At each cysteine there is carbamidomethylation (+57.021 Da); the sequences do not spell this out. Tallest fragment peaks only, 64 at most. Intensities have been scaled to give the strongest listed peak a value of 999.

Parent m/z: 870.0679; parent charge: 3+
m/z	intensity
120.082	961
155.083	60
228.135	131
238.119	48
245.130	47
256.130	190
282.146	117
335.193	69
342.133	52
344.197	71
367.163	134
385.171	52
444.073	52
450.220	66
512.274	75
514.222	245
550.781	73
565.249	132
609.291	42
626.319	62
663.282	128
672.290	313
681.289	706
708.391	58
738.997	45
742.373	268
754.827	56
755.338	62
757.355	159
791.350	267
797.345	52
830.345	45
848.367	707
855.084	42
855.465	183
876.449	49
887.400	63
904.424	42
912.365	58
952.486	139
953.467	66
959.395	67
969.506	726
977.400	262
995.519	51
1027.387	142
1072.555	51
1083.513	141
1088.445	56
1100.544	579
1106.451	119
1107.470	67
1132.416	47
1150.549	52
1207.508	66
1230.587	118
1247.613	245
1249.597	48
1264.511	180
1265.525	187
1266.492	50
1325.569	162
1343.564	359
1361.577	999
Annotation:
  120.08 imm(F)
  155.08 PG internal
  228.14 LN internal
  238.12 PGT-H2O internal
  245.13 b2
  256.13 PGT internal
  335.19 y3
  342.13 PED internal
  344.20 b3
  385.17 PGTE internal
  450.22 y4
  512.27 PDSVL internal
  565.25 y5
  626.32 PDSVLN internal
  672.29 y13-H2O(2+)
  681.29 y13(2+)
  742.37 b7
  754.83 y14(2+)
  791.35 y7
  830.35 y8-H2O
  848.37 y8
  855.47 b8
  952.49 b9-NH3
  959.40 y9-H2O
  969.51 b9
  977.40 y9
  1072.56 a10
  1083.51 b10-NH3
  1088.45 y10-H2O
  1100.54 b10
  1106.45 y10
  1207.51 y11
  1230.59 b11-NH3
  1247.61 b11
  1264.51 y12
  1265.53 y12 13C
  1343.56 y13-H2O
  1361.58 y13
Proposed peptide: FPVPDSVLNMFPGTEEGPEDDSTK, probability 99%
PTMs: none | Chemical formula: C114H170N26O42S | Monoisotopic mass: 2607.1687 Da | Mass error: +5.1 ppm | Matched intensity: 81% | Bonds covered: 16 of 23 | Source protein: U6 snRNA phosphodiesterase 1 (USB1, Q9BQ65) | Location: 43-66 | Measured neutral mass: 2607.182 Da | Stretches of unproven order: F1-P2, P4-V7, P18-E19, S22-K24

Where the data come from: Sample origin: Homo sapiens. The proteins were cleaved with trypsin. Fragmentation = HCD.